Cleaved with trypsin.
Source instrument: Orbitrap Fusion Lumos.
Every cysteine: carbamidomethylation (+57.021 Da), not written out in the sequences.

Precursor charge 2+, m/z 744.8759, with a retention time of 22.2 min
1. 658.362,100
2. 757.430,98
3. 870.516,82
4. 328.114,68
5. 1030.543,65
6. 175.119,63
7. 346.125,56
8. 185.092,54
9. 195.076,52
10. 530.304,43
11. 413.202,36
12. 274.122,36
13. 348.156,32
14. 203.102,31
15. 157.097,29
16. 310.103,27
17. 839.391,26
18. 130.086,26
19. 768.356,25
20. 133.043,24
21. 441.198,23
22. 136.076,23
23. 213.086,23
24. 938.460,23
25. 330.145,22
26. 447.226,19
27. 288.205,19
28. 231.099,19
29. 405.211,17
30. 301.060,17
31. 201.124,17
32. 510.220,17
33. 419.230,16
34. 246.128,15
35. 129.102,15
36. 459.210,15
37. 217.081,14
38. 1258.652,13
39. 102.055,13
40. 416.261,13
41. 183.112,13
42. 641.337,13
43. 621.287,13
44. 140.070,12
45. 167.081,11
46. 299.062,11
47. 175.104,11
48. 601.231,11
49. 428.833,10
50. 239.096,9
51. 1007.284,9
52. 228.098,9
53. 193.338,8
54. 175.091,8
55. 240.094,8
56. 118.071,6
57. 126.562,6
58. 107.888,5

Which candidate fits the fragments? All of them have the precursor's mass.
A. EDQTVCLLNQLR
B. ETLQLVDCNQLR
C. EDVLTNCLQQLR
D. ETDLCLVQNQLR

Answer: D
The counts of b and y ions that match are 4 for A, 6 for B, 3 for C and 12 for D.

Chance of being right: 99%
Matched peaks: a1 102.055, imm C(cam) 133.043, y1 175.119, a2 203.102, b2-H2O 213.086, int. TD 217.081, b2 231.099, int. LC-CO 246.128, int. LC 274.122, y2 288.205, b3-H2O 328.114, b3 346.125, y3 416.261, b4-H2O 441.198, b4 459.210, y4 530.304, b5-H2O 601.231, y5-NH3 641.337, y5 658.362, y6 757.430, y7 870.516, y8 1030.543, y10 1258.652